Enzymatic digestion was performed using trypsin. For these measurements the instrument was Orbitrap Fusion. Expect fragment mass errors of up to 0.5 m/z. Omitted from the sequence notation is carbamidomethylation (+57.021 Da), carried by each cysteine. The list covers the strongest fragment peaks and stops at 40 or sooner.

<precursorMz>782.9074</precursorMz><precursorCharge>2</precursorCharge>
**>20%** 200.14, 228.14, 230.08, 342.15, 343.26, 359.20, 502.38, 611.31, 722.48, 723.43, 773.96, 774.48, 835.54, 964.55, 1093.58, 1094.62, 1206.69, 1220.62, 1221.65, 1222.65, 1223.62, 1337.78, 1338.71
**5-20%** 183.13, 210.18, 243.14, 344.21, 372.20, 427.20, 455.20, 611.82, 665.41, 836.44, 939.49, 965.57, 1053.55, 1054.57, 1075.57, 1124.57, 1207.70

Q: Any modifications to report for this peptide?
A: None.

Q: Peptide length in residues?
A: Number of residues: 14.

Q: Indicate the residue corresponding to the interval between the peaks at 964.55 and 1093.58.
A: Difference 129.03, in line with glutamate (E) (residue mass 129.04).

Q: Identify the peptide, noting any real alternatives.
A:
1) QVMLEEIGYGGQLK [99%]

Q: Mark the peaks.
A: 722.48 is y7, 1337.78 is y12, 1093.58 is y10, 200.14 is a2, 964.55 is y9, 773.96 is prec-H2O++, 1206.69 is y11, 835.54 is y8, 502.38 is y5, 1338.71 is y12 isotope, 228.14 is b2, 359.20 is b3, 723.43 is y7 isotope, 1094.62 is y10 isotope, 342.15 is b3-NH3, 965.57 is y9 isotope, 1207.70 is y11 isotope, 210.18 is b2-H2O, 243.14 is y2-NH3, 455.20 is b4-NH3, 665.41 is y6, 836.44 is y8 isotope, 1075.57 is y10-H2O

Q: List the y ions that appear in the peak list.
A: y5, y6, y7, y8, y9, y10, y11 and y12.

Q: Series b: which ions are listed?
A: b2 and b3.